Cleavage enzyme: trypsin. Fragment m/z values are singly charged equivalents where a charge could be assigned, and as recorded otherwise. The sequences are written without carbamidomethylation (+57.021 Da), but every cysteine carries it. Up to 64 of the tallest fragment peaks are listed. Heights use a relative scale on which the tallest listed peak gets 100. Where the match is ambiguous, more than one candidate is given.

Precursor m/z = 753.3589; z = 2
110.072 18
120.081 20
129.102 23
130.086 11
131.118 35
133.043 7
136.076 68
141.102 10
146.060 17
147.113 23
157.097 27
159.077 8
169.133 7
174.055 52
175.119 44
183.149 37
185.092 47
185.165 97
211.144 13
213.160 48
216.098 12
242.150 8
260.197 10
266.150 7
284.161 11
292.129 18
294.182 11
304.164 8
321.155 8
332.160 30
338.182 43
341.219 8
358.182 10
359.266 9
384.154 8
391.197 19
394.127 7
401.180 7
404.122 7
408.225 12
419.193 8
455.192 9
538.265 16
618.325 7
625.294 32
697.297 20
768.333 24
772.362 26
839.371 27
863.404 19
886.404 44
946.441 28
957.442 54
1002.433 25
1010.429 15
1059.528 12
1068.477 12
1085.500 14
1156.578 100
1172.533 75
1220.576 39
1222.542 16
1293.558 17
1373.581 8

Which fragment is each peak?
{"185.17": "a2+", "136.08": "imm Y", "213.16": "b2+", "839.37": "y7+", "1002.43": "y8+", "768.33": "y6+", "129.10": "y1-H2O+", "147.11": "y1+", "697.30": "y5+", "120.08": "imm F", "391.20": "y3-NH3+", "292.13": "internal AGY", "1293.56": "y11+", "408.23": "y3+", "130.09": "y1-NH3+", "294.18": "y2+", "455.19": "internal AGYY", "242.15": "internal IAG", "341.22": "b4+", "384.15": "internal GYY", "133.04": "imm C(cam)", "404.12": "internal CEN"}

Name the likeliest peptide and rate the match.
VIAGYYAACENFK
ID confidence: 0.99

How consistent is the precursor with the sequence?
The deviation from the calculated m/z of 753.3583 is +0.8 ppm.

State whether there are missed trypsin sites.
No.

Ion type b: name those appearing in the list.
b2 and b4.

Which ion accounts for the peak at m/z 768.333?
At m/z 768.333 the ion is y6+, which denotes the last 6 residues (ACENFK), charge 1+.